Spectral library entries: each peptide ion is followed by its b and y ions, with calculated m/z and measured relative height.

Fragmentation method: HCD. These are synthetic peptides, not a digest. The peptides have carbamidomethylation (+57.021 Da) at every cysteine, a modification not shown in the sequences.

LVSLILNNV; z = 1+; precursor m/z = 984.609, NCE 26
213.160 5 b2
232.129 14 y2
300.192 17 b3
346.172 14 y3
413.276 77 b4
459.256 32 y4
526.360 100 b5
572.340 15 y5
639.444 40 b6
685.424 8 y6
753.487 15 b7
772.456 12 y7
867.530 22 b8

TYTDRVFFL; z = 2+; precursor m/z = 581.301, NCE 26
132.102 10 y1
265.118 18 b2
279.170 29 y2
366.166 2 b3
368.685 1 b6^2
426.239 2 y3
442.219 4 b7^2
515.753 4 b8^2
637.294 4 b5
681.408 3 y5
736.362 13 b6
796.435 9 y6
883.431 53 b7
897.483 100 y7
1030.499 21 b8
1060.546 4 y8

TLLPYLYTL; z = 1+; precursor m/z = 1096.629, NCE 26
215.139 8 b2
233.150 4 y2
328.223 7 b3
425.276 5 b4
588.339 28 b5
672.360 2 y5
701.423 33 b6
769.413 100 y6
864.487 23 b7
882.497 23 y7